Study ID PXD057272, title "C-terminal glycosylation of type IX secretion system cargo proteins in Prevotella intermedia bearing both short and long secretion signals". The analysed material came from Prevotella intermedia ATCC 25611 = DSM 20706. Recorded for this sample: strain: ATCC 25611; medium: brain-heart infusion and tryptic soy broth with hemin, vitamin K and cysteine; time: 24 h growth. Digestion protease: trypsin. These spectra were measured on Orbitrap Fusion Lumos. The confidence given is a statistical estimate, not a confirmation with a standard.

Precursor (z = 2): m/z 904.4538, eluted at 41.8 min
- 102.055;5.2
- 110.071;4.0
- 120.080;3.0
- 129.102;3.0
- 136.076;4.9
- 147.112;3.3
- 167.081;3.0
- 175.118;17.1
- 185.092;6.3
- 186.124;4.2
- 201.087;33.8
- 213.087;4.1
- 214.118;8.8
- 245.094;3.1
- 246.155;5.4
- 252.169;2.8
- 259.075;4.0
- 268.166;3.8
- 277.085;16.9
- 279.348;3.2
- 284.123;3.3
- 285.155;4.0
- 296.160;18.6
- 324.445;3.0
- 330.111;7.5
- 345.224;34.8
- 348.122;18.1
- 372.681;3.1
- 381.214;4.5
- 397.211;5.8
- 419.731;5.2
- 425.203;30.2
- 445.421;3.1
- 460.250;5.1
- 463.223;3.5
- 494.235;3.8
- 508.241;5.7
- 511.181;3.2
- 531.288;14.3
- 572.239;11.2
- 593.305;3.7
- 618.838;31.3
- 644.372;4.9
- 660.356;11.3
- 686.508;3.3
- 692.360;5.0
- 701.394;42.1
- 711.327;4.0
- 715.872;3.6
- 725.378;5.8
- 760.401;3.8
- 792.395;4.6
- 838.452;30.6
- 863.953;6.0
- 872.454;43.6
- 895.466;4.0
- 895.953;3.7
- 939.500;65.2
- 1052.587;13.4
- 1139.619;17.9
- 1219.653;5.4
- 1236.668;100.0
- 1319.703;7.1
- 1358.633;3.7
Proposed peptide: [Gln->pyro-Glu]-QIAEM[Oxidation]PSITHGIADVAR (prob. 0.99)
Monoisotopic mass: 1806.8934 Da | Mass error: -0.2 ppm | Explained intensity: 86% | Neutral mass: 1806.893 Da | Residues the ladder does not order: Q1-I2
Annotated peaks:
| m/z | ion |
|---|---|
| 175.118 | y1 |
| 246.155 | y2 |
| 345.224 | y3 |
| 460.250 | y4 |
| 531.288 | y5 |
| 644.372 | y6 |
| 701.394 | y7 |
| 838.452 | y8 |
| 419.731 | y8^2 |
| 939.500 | y9 |
| 1052.587 | y10 |
| 1139.619 | y11 |
| 1236.668 | y12 |
| 618.838 | y12^2 |
| 692.360 | y13^2 |
| 792.395 | y15^2 |
| 296.160 | b3 |
| 425.203 | b4 |
| 572.239 | b5 |
| 1219.653 | y12-NH3 |
| 1319.703 | y13-CH4SO |
| 660.356 | y13-CH4SO^2 |
| 760.401 | y15-CH4SO^2 |
| 508.241 | b5-CH4SO |
| 268.166 | a3 |
| 397.211 | a4 |
| 872.454 | prec-CH4SO^2 |
| 167.081 | int. PS-H2O |
| 185.092 | int. PS |
| 201.087 | int. AE |
| 245.094 | int. M[Oxidation]P |
| 259.075 | int. EM[Oxidation]-H2O |
| 277.085 | int. EM[Oxidation] |
| 330.111 | int. AEM[Oxidation]-H2O |
| 348.122 | int. AEM[Oxidation] |
| 593.305 | int. PSITHG |
| 102.055 | imm(E) |
| 110.071 | imm(H) |